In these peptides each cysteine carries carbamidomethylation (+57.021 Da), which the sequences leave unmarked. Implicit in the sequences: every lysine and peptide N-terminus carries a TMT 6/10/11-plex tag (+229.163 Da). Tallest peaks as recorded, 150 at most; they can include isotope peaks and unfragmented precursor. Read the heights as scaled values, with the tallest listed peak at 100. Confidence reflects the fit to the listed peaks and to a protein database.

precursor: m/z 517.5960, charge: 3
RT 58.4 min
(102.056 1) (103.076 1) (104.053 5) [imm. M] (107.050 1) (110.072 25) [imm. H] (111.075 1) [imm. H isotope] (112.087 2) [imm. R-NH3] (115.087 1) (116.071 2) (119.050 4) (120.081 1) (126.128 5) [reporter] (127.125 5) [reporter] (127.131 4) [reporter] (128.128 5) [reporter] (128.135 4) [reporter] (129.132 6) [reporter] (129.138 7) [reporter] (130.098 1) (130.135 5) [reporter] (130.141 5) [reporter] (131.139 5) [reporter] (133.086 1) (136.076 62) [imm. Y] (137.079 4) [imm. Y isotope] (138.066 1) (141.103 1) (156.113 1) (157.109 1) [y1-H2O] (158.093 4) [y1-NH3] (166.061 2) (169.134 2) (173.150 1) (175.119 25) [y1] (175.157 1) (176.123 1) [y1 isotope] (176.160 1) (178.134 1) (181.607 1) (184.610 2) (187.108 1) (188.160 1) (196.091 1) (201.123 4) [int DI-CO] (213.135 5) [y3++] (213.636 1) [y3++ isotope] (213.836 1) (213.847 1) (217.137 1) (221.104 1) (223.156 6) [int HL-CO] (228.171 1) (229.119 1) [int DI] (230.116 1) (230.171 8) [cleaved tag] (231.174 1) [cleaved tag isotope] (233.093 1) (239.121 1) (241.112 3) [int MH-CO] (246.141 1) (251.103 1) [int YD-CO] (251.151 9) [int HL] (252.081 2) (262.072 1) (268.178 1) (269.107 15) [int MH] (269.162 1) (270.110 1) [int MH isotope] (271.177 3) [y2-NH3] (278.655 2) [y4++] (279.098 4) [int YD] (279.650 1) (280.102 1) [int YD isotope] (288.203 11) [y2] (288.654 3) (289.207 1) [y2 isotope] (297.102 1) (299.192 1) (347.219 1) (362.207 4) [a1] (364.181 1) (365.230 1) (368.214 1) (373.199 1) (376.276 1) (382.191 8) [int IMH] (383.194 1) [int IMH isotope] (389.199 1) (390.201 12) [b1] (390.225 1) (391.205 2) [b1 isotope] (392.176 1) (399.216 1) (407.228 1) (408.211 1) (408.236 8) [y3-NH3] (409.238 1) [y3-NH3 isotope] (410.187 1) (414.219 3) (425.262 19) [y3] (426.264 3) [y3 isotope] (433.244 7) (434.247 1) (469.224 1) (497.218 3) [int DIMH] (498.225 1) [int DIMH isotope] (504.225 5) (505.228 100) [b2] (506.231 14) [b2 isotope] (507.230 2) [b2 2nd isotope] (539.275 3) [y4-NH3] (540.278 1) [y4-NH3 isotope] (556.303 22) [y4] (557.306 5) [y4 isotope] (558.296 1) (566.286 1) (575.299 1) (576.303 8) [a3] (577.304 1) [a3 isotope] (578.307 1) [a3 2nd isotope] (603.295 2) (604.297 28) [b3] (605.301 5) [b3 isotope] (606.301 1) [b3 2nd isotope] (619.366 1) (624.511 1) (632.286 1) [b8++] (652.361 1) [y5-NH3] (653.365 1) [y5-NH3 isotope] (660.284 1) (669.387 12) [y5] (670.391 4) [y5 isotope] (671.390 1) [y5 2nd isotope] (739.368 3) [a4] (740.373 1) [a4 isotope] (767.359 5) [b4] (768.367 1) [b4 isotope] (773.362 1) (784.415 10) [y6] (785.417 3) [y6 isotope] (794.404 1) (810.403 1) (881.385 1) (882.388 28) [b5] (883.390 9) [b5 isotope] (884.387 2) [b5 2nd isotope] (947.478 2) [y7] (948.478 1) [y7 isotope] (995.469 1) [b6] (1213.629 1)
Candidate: CDVYDIMHLR
Chance of being right: 99%
Elemental formula: C64[13C]4H108N17[15N]O19S2
Calculated mass: 1549.7584 Da
Error: +5.0 ppm
Intensity explained: 89%
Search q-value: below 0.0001
From protein: NADH dehydrogenase [ubiquinone] 1 alpha subcomplex subunit 9, mitochondrial (Ndufa9, Q9DC69)
Organism: Mus musculus

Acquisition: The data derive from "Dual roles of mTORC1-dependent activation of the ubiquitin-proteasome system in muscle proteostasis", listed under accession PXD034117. Origin (species): Mus musculus. Conditions of this sample: material: skeletal muscle. The proteins underwent trypsin digestion. The mass spectrometer used for acquisition was Q Exactive HF.